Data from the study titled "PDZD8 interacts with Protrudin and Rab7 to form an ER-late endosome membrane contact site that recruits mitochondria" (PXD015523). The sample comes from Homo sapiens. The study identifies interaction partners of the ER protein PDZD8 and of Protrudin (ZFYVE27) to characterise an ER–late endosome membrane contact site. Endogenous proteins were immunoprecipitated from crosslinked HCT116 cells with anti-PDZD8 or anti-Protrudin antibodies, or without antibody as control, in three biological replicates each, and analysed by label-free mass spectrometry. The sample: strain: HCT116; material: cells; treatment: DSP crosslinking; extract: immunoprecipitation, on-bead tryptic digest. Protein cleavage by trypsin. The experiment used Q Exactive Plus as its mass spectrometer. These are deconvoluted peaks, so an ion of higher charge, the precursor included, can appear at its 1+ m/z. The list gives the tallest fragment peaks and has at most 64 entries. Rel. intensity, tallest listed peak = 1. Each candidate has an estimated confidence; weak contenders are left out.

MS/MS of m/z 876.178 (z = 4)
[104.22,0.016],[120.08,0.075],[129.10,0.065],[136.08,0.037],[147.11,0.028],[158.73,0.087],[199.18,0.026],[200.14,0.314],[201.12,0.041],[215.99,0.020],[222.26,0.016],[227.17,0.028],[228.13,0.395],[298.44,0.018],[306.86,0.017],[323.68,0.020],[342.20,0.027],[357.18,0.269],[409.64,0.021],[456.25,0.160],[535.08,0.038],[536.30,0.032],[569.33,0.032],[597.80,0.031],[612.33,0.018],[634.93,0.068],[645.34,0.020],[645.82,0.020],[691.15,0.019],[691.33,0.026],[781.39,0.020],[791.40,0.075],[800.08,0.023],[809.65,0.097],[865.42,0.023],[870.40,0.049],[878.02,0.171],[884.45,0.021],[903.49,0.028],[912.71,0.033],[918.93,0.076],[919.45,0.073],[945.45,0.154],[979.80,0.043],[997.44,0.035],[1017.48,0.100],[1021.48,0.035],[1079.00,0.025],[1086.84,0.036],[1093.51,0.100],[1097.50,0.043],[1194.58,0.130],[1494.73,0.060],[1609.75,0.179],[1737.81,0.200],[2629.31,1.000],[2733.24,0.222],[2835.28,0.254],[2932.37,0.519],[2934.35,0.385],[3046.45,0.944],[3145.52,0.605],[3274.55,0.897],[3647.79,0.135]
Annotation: 791.40: y8+, 691.33: y13++, 1494.73: y14+ +I, 1609.75: y15+ +D, 1737.81: y16+ +Q, 918.93: y17++ +V, 2733.24: y25+, 945.45: y26+++ +T, 3046.45: y28+ +IV, 3145.52: y29+ +V, 3274.55: y30+ +E, 228.13: b2+ +NL, 357.18: b3+ +E, 456.25: b4+ +V, 569.33: b5+ +I, 200.14: a2+, 201.12: VT internal, 342.20: LEV internal, 120.08: imm F, 136.08: imm Y
Best candidate: NLEVIVTNGYDKDGFVQDIQN[-17.0265]DIHASSSLNGR (long shot, 20%) or NLEVIVTNGYDKDGFVQDIQ[-17.0265]NDIHASSSLNGR (long shot, 20%)
Positional isomers that this scan does not fully resolve.